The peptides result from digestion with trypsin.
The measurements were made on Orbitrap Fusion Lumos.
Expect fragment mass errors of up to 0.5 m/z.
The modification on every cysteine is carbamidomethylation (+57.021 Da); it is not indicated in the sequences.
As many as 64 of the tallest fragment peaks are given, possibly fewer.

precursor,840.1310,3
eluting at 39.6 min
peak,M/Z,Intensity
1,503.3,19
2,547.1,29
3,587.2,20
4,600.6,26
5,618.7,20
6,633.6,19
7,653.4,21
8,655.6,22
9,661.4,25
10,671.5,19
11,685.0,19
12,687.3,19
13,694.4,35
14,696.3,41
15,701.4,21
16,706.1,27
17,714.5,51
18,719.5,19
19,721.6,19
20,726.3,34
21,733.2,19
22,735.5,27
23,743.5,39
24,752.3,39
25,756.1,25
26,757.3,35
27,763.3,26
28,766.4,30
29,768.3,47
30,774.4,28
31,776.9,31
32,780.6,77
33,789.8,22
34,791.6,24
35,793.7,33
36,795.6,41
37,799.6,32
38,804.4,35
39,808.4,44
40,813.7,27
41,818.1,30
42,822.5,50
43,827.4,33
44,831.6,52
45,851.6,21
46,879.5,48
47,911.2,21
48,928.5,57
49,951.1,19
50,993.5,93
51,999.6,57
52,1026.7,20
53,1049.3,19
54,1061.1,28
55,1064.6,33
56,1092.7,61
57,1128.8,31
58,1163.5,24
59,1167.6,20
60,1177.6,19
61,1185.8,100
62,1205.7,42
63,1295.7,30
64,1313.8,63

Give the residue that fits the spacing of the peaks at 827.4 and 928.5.
The two peaks differ by 101.1; this matches threonine (T), residue mass 101.0.

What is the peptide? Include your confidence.
#1 RVVYDFVNVIQGEATLNQALIR 99%

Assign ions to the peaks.
547.1 [b9++]; 600.6 [y5+]; 633.6 [b5+]; 696.3 [b12++]; 714.5 [y6+]; 763.3 [y14++ or b6-NH3+]; 780.6 [b6+]; 827.4 [y7+]; 879.5 [b7+]; 928.5 [y8+]; 951.1 [b17-H2O++]; 993.5 [b8+]; 999.6 [y9+]; 1092.7 [b9+]; 1128.8 [y10+]; 1185.8 [y11+]; 1205.7 [b10+]; 1313.8 [y12+]

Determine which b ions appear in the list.
b5, b6, b7, b8, b9, b10 and b12.

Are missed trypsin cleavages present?
1, C-terminal to R1.

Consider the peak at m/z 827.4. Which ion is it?
What appears at m/z 827.4 is y7+, namely the last 7 residues (LNQALIR), charge 1+.

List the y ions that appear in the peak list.
y5, y6, y7, y8, y9, y10, y11 and y12.